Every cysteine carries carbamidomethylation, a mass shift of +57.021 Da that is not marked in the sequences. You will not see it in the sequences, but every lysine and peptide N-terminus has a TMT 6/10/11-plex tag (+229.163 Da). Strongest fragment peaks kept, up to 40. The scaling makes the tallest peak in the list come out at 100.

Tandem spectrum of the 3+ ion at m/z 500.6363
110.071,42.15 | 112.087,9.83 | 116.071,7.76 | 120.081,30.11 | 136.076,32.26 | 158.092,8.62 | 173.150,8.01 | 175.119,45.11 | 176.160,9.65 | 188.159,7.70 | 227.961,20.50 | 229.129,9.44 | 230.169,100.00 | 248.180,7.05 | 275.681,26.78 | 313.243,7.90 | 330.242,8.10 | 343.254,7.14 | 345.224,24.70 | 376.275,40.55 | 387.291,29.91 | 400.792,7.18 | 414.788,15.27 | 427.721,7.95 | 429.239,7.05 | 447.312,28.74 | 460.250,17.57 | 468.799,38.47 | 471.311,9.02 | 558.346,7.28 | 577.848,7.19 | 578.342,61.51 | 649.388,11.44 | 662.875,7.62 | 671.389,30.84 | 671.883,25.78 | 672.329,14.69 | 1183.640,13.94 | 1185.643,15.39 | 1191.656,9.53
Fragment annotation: y1 +R at 175.119; y3 +VA at 345.224; y4 +D at 460.250; y6 +PD at 672.329; b1 +L at 343.254; b2 +Q at 471.311; b3++ +K at 414.788; b6++ +PDD at 578.342; y1-NH3 at 158.092; y2-NH3 at 229.129; immonium R-NH3 at 112.087; intact tag at 230.169
Best hit: LQKPDDVAR [confident, 99%]
Mods: only the fixed ones; Molecular formula: C60[13C]8H116N16[15N]2O19; Monoisotopic mass: 1498.8873 Da; Precursor mass error: -0.2 ppm; Explained intensity: 39%; Cleavages seen: 6 of 8; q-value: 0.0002; Protein match: Apolipophorins (apolpp, Q9V496); Observed mass: 1498.887 Da; Order not shown by the fragments: P4-D5, V7-A8

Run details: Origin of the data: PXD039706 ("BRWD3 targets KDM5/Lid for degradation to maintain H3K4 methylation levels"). Sample source (organism): Drosophila melanogaster. Sample details: material: embryos; time: 18-24 h after egg laying; extract: anti-HA immunoprecipitation; mixed conditions: BRWD3-HA IP and Oregon-R control IP, 3 replicates each. Proteolytic enzyme: trypsin. Instrument: Orbitrap Fusion (fragmentation by HCD).